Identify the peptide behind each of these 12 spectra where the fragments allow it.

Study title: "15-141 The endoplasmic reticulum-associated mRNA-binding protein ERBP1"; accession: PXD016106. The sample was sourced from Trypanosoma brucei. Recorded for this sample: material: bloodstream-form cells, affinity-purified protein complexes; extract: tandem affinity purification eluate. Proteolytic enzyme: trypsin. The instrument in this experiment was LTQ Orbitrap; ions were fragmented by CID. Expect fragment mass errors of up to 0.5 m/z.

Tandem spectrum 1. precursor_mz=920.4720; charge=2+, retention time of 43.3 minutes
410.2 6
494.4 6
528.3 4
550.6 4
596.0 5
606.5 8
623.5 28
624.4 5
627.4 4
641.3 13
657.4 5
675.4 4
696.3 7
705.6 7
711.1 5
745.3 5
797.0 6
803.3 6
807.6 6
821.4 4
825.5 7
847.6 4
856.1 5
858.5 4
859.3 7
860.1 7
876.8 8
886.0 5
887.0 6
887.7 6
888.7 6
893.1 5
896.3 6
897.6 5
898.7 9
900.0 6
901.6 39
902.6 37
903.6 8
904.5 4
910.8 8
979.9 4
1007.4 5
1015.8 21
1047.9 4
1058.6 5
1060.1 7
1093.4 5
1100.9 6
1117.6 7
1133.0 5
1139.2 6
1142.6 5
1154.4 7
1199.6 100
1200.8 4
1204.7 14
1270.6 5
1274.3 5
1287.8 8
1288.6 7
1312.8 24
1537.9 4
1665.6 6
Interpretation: GGALTQLPSPGGVC[+57.0215]EIQR [highly likely]
Fragment annotation: 705.6 [y5]; 1015.8 [y9]; 1199.6 [y11 +PS]; 1312.8 [y12 +L]; 641.3 [b7]; 825.5 [b9 +PS]; 1537.9 [b16]; 901.6 [y8-NH3]; 623.5 [b7-H2O]; 807.6 [b9-H2O]; 1117.6 [b13-H2O]; 1200.8 [y11 13C]

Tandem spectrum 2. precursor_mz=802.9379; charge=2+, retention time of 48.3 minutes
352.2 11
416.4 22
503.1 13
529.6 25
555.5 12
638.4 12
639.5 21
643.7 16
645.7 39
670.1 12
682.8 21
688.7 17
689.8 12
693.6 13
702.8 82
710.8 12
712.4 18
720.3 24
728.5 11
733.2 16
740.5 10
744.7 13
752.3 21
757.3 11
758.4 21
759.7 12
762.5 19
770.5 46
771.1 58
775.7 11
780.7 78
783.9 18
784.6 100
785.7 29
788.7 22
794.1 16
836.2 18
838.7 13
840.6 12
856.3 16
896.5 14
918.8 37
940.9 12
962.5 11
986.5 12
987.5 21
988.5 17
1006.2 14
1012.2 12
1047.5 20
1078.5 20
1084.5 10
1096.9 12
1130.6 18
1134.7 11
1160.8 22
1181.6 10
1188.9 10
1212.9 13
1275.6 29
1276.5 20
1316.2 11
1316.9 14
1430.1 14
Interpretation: no reliable match

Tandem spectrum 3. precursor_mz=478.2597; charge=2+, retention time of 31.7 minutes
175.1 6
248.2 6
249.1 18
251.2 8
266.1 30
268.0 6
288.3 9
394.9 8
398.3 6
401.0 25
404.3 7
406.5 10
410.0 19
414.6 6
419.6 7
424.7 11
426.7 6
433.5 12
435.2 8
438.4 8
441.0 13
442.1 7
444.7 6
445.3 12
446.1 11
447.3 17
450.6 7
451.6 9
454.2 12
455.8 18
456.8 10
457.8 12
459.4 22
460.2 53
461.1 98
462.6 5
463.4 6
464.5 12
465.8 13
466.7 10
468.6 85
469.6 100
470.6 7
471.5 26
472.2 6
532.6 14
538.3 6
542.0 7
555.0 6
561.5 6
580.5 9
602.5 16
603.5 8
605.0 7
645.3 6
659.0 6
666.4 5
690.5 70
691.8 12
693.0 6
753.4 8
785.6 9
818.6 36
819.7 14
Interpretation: HQSAPFLR [almost certain]
Fragment annotation: 175.1 [y1 +R]; 288.3 [y2 +L]; 435.2 [y3 +F]; 532.6 [y4 +P]; 690.5 [y6 +SA]; 818.6 [y7 +Q]; 410.0 [y7^2]; 266.1 [b2 +HQ]; 248.2 [b2-H2O]; 249.1 [b2-NH3]; 469.6 [precursor-H2O^2]; 819.7 [y7 13C]

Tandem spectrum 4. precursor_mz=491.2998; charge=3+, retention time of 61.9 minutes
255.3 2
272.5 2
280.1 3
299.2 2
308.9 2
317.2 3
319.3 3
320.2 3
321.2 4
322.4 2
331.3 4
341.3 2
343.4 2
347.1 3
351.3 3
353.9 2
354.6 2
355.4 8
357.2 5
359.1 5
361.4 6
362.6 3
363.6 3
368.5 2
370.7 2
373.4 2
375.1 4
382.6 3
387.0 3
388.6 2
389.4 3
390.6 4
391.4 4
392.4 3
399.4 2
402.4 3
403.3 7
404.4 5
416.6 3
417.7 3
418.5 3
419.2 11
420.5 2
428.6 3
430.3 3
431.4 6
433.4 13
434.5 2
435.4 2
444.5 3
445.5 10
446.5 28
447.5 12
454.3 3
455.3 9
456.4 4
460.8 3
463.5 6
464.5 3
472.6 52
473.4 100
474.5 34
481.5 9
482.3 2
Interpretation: no confident match

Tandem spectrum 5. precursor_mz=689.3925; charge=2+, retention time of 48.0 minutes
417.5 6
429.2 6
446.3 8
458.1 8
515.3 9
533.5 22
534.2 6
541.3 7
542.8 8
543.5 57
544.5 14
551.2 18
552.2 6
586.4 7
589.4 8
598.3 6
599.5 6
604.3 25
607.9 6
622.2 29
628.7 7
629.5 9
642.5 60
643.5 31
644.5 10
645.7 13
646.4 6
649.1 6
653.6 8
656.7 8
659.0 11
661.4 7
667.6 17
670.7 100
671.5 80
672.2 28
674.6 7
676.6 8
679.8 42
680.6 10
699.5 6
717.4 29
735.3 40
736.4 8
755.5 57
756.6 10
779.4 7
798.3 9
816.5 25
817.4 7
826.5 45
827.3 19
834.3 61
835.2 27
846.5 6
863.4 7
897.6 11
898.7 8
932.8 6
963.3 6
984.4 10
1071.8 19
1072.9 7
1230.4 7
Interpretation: no peptide assigned

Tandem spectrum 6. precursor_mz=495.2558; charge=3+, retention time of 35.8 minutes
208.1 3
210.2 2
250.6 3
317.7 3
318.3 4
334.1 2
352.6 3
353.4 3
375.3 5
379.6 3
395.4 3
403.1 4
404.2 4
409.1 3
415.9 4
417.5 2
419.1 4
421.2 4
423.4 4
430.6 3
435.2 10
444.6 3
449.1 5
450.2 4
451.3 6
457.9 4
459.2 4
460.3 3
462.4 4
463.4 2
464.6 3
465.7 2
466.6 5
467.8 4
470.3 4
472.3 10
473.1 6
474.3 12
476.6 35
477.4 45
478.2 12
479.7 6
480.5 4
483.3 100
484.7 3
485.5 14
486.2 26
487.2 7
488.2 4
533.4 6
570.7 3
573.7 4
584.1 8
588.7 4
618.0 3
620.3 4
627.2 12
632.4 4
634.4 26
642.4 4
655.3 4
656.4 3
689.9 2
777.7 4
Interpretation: unknown

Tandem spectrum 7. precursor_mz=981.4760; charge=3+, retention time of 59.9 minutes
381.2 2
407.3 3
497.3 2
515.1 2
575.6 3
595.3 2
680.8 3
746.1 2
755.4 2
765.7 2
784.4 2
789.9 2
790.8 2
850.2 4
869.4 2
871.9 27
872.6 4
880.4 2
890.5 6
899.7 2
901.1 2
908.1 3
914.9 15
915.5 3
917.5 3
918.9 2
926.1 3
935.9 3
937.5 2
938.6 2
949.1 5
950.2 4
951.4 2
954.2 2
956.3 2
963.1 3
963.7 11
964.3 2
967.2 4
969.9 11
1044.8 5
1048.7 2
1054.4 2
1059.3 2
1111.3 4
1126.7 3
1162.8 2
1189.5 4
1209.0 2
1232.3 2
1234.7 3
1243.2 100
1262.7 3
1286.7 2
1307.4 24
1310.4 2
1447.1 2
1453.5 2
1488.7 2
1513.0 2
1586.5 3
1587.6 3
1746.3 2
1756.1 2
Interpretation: unassigned

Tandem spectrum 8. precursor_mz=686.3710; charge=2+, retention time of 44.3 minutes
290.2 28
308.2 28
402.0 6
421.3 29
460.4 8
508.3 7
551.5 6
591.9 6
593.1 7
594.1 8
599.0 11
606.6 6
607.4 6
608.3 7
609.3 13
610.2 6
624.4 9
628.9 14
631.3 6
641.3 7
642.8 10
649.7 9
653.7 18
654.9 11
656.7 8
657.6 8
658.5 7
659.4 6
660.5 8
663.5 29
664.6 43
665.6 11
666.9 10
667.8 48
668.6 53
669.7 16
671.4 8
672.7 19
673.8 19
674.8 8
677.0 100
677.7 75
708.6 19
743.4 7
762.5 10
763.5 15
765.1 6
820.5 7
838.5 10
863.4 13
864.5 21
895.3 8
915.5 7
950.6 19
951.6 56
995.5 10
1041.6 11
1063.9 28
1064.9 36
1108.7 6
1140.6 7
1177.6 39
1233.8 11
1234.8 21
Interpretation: no peptide assigned

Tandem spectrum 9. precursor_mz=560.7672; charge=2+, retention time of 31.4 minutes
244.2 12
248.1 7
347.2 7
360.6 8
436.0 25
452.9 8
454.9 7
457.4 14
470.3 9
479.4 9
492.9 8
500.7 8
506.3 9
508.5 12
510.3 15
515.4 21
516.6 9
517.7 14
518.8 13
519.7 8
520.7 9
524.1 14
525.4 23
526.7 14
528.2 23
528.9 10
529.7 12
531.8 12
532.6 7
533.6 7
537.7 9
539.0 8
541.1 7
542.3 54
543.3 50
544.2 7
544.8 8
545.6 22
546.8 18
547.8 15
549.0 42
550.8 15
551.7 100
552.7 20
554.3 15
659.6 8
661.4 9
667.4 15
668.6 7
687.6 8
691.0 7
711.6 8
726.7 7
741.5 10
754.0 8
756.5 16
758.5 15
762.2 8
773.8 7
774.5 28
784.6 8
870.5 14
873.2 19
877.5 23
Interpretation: SC[+57.0215]VSLNTDPK [highly likely]
Fragment annotation: 244.2 [y2 +PK]; 774.5 [y7]; 873.2 [y8 +V]; 248.1 [b2 +SC[+57.0215]]; 347.2 [b3 +V]; 661.4 [b6 +SLN]; 762.2 [b7 +T]; 877.5 [b8 +D]; 551.7 [precursor-H2O^2]

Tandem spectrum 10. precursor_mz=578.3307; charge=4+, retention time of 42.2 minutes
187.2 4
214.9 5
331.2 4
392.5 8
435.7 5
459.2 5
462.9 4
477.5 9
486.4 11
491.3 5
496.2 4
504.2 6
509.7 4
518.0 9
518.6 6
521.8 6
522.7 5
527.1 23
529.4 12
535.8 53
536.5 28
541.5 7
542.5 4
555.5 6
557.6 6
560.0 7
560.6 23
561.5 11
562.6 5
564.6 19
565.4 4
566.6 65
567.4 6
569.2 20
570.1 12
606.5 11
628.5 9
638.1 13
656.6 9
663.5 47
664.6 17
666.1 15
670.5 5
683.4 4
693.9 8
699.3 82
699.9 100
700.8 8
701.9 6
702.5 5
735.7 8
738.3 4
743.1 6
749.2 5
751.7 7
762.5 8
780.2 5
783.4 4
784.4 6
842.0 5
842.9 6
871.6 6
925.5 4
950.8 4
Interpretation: none found

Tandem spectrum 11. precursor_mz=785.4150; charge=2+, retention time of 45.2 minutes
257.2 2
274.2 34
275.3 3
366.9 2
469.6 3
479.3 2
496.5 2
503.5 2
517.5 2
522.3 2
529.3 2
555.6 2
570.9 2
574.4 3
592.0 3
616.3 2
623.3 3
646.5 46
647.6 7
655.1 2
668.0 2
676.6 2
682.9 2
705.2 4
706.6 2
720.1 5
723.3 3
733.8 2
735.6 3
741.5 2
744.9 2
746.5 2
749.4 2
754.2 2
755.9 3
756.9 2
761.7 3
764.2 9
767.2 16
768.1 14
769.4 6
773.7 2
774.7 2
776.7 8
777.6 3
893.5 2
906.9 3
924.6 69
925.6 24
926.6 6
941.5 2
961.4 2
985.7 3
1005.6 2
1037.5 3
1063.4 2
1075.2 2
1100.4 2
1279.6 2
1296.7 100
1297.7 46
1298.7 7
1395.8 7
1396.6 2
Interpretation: [-17.0265]-QVREITVDLGSDVR [almost certain]
Fragment annotation: 274.2 [y2 +VR]; 646.5 [y6]; 924.6 [b8]; 1037.5 [b9 +L]; 1296.7 [b12 +GSD]; 1395.8 [b13 +V]; 257.2 [y2-NH3]; 479.3 [b4-NH3]; 776.7 [precursor-H2O^2]; 647.6 [y6 13C]; 925.6 [b8 13C]; 1297.7 [b12 13C]

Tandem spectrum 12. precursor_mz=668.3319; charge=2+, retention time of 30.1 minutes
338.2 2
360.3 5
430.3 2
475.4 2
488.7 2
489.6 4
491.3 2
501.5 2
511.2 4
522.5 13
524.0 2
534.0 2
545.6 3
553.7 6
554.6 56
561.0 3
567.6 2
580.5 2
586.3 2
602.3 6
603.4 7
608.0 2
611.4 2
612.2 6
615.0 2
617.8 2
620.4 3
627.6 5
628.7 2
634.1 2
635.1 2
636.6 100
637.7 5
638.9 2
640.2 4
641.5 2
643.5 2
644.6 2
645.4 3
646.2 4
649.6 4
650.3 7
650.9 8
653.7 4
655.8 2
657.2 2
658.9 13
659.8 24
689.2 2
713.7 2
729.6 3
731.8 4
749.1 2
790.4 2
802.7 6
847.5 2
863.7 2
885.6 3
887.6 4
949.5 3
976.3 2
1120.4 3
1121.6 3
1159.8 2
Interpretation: IDSAM[+15.9949]AELEKGR [almost certain]
Fragment annotation: 360.3 [y3 +KGR]; 489.6 [y4 +E]; 802.7 [y7 +AEL]; 949.5 [y8 +M[+15.9949]]; 554.6 [y10^2 +SA]; 847.5 [b8]; 659.8 [precursor-H2O^2]